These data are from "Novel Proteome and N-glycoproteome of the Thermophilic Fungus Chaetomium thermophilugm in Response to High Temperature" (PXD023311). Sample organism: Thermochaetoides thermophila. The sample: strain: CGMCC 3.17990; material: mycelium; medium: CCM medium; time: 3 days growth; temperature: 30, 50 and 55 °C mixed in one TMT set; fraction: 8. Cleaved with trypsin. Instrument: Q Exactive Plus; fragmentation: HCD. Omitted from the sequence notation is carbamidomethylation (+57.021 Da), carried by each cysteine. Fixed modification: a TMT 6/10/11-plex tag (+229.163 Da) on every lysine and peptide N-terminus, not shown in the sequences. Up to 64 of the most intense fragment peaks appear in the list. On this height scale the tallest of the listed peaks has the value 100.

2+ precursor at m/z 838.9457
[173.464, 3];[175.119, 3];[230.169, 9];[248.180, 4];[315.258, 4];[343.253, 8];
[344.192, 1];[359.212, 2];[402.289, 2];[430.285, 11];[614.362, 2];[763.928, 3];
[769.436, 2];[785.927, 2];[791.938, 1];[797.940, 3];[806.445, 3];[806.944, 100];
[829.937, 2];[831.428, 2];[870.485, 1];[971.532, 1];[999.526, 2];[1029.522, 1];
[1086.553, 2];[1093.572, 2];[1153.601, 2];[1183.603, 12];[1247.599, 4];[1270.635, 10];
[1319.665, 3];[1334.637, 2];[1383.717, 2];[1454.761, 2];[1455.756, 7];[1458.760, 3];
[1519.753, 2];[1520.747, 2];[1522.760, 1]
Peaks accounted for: y1 (175.119), y13 (1247.599), y14 (1334.637), b1 (343.253), b2 (430.285), b7 (769.436), b8 (870.485), b9 (999.526), y3-NH3 (344.192), y6-CH4SO (614.362), y11-CH4SO (1029.522), y12-CH4SO (1086.553), y13-CH4SO (1183.603), y14-CH4SO (1270.635), b11-CH4SO (1153.601), a1 (315.258), a2 (402.289), a9 (971.532), prec-CH4SO^2 (806.944), prec-H2O^2 (829.937), tag ion (230.169)
Interpretation: LSPGGGATEM(+15.99)AVSVR
Assignment confidence: probable, 90%
Alternatives: none close
Precursor error: +0.1 ppm | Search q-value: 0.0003 | Source protein: T-complex protein 1 subunit gamma (CTHT_0002430, G0RZC0) | Taxon: Chaetomium thermophilum | Order not fixed by the main ion series: P3-A7, M10-V14